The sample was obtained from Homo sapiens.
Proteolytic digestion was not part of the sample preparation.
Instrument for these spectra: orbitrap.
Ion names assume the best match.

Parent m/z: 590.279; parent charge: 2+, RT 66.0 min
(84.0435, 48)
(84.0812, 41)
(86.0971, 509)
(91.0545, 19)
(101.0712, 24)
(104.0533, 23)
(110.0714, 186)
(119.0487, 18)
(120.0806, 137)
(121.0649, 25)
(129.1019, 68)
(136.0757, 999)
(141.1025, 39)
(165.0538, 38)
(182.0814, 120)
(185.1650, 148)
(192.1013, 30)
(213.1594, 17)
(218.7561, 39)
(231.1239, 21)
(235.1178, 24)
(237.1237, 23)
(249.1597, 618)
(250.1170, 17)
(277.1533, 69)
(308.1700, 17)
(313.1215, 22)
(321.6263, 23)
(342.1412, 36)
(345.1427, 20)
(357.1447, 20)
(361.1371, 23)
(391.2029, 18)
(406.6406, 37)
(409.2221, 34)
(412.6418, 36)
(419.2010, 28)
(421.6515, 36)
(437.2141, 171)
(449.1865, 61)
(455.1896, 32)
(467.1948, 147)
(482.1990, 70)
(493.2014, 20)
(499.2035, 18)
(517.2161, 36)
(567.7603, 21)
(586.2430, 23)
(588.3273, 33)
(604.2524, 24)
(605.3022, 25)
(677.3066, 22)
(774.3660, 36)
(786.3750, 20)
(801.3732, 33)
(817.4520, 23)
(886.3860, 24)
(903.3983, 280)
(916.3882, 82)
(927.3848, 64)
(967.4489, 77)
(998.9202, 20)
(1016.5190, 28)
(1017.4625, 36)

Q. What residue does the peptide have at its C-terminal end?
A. Y = tyrosine.

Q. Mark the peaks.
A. 182.0814 (y1); 313.1215 (y2); 467.1948 (y4); 604.2524 (y5); 774.3660 (y7); 903.3983 (y8); 277.1533 (b2); 449.1865 (y4-H2O); 249.1597 (a2); 235.1178 (internal HP); 308.1700 (internal AVH); 437.2141 (internal EAVH); 84.0435 (Imm-E-H2O); 86.0971 (Imm-L/I); 104.0533 (Imm-M); 110.0714 (Imm-H); 136.0757 (Imm-Y)

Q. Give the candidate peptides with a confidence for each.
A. YIEAVHPGMY (99%)

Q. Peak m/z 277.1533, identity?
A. Ion b2 is the peak at m/z 277.1533: the first 2 residues (YI), charge 1+.

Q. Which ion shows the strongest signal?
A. At m/z 136.0757 the ion is Imm-Y, which denotes the immonium ion of tyrosine.

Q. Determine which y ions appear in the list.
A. y1, y2, y4, y5, y7 and y8.

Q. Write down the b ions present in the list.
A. b2.